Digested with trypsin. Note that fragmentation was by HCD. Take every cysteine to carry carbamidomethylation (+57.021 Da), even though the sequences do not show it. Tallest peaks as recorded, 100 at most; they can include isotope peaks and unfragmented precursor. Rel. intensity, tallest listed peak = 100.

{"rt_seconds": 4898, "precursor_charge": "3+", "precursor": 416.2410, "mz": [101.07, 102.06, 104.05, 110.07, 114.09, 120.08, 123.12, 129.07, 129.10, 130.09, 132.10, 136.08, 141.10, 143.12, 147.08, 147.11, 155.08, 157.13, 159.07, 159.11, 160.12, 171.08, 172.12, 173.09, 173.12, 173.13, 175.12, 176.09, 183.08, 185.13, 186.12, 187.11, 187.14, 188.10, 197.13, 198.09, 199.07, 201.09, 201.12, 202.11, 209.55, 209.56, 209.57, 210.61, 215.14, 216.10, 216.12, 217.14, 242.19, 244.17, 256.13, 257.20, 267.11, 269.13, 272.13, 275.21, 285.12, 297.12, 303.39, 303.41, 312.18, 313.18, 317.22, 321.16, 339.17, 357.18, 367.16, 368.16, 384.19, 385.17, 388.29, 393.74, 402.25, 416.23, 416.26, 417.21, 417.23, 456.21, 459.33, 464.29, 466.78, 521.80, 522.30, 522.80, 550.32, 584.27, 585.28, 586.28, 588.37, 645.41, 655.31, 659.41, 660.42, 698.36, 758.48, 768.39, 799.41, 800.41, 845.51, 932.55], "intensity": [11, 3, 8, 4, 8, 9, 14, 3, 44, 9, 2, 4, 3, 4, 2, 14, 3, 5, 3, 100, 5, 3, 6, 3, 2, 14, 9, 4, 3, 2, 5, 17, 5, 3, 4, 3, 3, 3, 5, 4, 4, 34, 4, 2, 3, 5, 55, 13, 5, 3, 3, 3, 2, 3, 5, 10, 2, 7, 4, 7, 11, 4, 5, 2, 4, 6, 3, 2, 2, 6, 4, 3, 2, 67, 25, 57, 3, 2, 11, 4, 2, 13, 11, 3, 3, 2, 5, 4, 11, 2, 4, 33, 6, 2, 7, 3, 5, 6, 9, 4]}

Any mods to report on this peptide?
The answer is no.

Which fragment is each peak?
147.11 y(1) +K | 275.21 y(2) +K | 388.29 y(3) +L | 459.33 y(4) +A | 588.37 y(5) +E | 659.41 y(6) +A | 758.48 y(7) +V | 845.51 y(8) +S | 932.55 y(9) +S | 466.78 y(9)^2 | 187.11 b(2) +SV | 129.10 y(1)-H2O | 130.09 y(1)-NH3 | 257.20 y(2)-H2O | 521.80 y(10)-H2O^2 | 384.19 b(4)-H2O | 385.17 b(4)-NH3 | 159.11 a(2) | 272.13 internal-AEA | 101.07 immonium Q | 102.06 immonium E | 160.12 a(2) iso1 | 660.42 y(6) iso1

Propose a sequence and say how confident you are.
SVQSSVAEALKK, secure

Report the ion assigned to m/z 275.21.
Ion: y(2). m/z: 275.21. Corresponds to the last 2 residues (KK), charge 1+.

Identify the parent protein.
CG3603-PA (CG3603, B4F631), residues 69 to 80.

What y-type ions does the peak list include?
y1, y2, y3, y4, y5, y6, y7, y8 and y9.